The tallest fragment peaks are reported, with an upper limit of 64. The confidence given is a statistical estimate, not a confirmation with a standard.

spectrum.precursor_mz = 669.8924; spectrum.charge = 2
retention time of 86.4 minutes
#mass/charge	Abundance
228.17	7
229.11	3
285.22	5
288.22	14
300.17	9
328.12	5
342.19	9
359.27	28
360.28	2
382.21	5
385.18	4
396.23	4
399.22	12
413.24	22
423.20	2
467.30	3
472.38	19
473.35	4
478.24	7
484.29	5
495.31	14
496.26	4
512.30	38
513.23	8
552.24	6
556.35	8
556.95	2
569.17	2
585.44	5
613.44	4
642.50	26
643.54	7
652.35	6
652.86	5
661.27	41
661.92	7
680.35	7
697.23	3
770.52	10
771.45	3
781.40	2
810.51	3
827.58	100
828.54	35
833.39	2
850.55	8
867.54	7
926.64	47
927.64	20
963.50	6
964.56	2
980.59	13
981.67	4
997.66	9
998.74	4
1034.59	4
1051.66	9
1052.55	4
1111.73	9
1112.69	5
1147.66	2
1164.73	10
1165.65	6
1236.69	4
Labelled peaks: 288.22 y2, 359.27 y3, 472.38 y4, 585.44 y5, 642.50 y6, 770.52 y7, 827.58 y8, 926.64 y9, 997.66 y10, 1111.73 y11, 556.35 y11(2+), 613.44 y12(2+), 228.17 b2, 342.19 b3, 413.24 b4, 512.30 b5, 867.54 b9, 980.59 b10, 1051.66 b11, 1164.73 b12, 810.51 y8-NH3, 396.23 b4-NH3, 495.31 b5-NH3, 552.24 b6-NH3, 680.35 b7-NH3, 850.55 b9-NH3, 963.50 b10-NH3, 1034.59 b11-NH3, 1147.66 b12-NH3, 385.18 a4, 484.29 a5, 661.27 precursor-H2O(2+), 360.28 y3 iso1, 473.35 y4 iso1, 496.26 b5-NH3 iso1, 513.23 b5 iso1, 643.54 y6 iso1, 771.45 y7 iso1, 828.54 y8 iso1, 927.64 y9 iso1, 964.56 b10-NH3 iso1, 981.67 b10 iso1, 998.74 y10 iso1, 1052.55 b11 iso1, 1112.69 y11 iso1, 1165.65 b12 iso1
Top candidate: INNAVGQGLLALR (secure)
Modifications: none
Formula: C58H103N19O17
Matched intensity: 88%
Bond coverage: 12 of 12
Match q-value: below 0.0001
Protein: Tryptophan synthase (AB1Y20_005804, A0AB34J0V0)
Residues: 387-399
Neutral mass: 1337.770 Da
Residues the ladder does not order: none

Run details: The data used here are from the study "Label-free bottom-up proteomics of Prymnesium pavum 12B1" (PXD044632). Sample from Prymnesium parvum. Recorded for this sample: strain: 12B1; material: lyophilized cell pellet; extract: tryptic peptides (urea/SDS lysate). Enzyme used for proteolysis: trypsin. The peptide ions were fragmented by CID; the mass spectrometer was Orbitrap Fusion. Fragments were measured at unit resolution, so match them within 0.5 m/z.